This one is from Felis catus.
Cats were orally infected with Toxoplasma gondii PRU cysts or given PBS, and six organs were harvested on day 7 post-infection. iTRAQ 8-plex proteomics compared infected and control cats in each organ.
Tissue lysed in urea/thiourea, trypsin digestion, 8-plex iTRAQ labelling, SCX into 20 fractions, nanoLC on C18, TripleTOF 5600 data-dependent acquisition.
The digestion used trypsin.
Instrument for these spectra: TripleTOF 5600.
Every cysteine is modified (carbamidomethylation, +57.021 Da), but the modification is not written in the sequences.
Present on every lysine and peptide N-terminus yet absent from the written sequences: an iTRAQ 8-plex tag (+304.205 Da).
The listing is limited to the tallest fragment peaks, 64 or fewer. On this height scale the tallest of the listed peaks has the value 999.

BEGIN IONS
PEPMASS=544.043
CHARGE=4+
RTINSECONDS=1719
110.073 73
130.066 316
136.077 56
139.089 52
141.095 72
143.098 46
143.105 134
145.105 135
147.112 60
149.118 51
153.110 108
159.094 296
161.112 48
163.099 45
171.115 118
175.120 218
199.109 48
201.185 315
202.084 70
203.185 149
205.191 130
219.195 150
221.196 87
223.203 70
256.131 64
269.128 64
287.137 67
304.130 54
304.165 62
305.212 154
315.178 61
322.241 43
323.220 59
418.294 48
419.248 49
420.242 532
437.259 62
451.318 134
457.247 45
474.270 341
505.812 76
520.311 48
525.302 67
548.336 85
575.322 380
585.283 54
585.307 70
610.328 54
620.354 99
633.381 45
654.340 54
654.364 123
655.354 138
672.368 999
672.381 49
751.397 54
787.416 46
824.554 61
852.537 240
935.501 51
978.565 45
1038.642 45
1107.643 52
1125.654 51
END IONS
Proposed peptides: {"DKWSNFDPTGLER": "99%"}
Mods: only the fixed ones
Formula: C83[13C]14H149N25[15N]2O29
Theoretical neutral mass: 2172.1425 Da
Explained intensity: 56%
Organism: Felis catus
Neutral mass: 2172.143 Da
What each peak is:
| m/z | ion |
|---|---|
| 159.09 | imm W |
| 171.12 | internal GL |
| 175.12 | y1 |
| 199.11 | internal PT |
| 202.08 | internal SN |
| 256.13 | internal PTG |
| 287.14 | y2-NH3 |
| 304.17 | y2 |
| 305.21 | cleaved tag |
| 420.24 | b1 |
| 457.25 | y4-NH3 |
| 474.27 | y4 |
| 575.32 | y5 |
| 585.31 | y12(3+) |
| 620.35 | b5(2+) |
| 654.36 | y6-H2O |
| 655.35 | y6-NH3 |
| 672.37 | y6 |
| 751.40 | b7(2+) |
| 824.55 | a2 |
| 852.54 | b2 |
| 935.50 | b11(2+) |
| 1107.64 | b4-H2O |
| 1125.65 | b4 |